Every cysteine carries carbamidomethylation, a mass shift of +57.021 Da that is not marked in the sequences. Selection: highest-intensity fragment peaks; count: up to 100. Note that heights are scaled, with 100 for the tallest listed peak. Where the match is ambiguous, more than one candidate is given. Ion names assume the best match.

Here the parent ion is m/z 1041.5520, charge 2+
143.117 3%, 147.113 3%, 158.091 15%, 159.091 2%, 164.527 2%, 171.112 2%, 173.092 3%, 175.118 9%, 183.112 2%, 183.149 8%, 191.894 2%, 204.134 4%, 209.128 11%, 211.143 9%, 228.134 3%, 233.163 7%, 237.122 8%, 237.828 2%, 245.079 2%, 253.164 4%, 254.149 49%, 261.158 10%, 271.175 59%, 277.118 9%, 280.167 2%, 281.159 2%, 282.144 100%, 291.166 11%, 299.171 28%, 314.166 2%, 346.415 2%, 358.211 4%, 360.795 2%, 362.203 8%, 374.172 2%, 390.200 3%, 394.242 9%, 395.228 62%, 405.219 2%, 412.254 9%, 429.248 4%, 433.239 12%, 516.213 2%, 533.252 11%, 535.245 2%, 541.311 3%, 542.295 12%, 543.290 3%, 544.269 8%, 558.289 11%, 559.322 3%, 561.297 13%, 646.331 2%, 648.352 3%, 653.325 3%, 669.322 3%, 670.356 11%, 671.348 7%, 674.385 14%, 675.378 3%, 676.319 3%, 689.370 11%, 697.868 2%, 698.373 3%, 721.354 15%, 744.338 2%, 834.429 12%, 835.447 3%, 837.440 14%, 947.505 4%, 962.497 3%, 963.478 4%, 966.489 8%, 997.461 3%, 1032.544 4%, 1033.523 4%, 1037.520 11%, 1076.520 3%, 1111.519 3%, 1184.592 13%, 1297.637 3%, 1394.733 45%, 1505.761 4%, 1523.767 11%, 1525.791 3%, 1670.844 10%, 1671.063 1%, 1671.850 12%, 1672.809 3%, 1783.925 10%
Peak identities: no ion series assigned
Peptide: none found

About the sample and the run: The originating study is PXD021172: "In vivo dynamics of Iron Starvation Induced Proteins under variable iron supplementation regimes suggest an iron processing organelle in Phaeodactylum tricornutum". The sample was obtained from Phaeodactylum tricornutum. Recorded for this sample: material: cells. Enzyme: trypsin. Data were collected on Q Exactive Plus.